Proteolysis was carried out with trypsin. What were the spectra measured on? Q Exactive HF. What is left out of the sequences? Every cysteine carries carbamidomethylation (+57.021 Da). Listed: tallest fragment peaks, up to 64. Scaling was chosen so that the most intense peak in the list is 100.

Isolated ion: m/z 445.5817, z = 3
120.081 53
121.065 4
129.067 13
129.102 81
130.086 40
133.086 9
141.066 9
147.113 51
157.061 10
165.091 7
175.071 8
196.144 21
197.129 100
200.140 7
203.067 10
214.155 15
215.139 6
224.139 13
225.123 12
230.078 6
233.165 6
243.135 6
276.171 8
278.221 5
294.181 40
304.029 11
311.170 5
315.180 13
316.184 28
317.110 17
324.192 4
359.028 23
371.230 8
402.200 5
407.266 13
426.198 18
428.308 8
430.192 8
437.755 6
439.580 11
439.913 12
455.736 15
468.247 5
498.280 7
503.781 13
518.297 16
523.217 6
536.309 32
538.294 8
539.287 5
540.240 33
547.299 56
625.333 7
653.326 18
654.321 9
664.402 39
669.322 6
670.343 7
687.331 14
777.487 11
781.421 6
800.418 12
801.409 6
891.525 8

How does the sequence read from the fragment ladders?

Given a precursor m/z of 445.5817 and a charge of 3+, the neutral mass equals 1333.723 Da.

y series (read from the C-terminus; start 19.018, water plus a proton):
y1 147.113: +128.095 = K
y2 294.181: +147.068 = F
y3 407.266: +113.085 = L/I
y4 536.309: +129.043 = E
y5 664.402: +128.093 = K
y6 777.487: +113.085 = L/I
y7 891.525: +114.038 = N
From the last y ion up to MH+: 443.21 = an unread stretch

These steps get as far as <gap 443.21>NLKELFK, leaving the gaps open. Each L may be isoleucine.

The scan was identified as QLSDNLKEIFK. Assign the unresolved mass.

443.21: QLSD, 443.202 by calculation
Calculated mass 1333.724 Da; observed 1333.723 Da.

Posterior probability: 0.99
Fragment annotation: 147.113 -> y1, 294.181 -> y2, 407.266 -> y3, 536.309 -> y4, 664.402 -> y5, 777.487 -> y6, 891.525 -> y7, 503.781 -> y8²⁺, 547.299 -> y9²⁺, 129.102 -> y1-H2O, 130.086 -> y1-NH3, 276.171 -> y2-H2O, 518.297 -> y4-H2O, 324.192 -> y5-NH3²⁺, 437.755 -> y7-NH3²⁺, 538.294 -> y9-H2O²⁺, 224.139 -> b2-H2O, 225.123 -> b2-NH3, 311.170 -> b3-H2O, 426.198 -> b4-H2O, 540.240 -> b5-H2O, 653.326 -> b6-H2O, 781.421 -> b7-H2O, 455.736 -> b8-H2O²⁺, 214.155 -> a2, 439.580 -> precursor-H2O³⁺, 175.071 -> int(SD-CO), 203.067 -> int(SD), 215.139 -> int(EI-CO), 230.078 -> int(DN), 243.135 -> int(EI), 317.110 -> int(SDN), 371.230 -> int(LKE), 430.192 -> int(LSDN), 120.081 -> F immonium, 439.913 -> precursor-H2O³⁺ isotope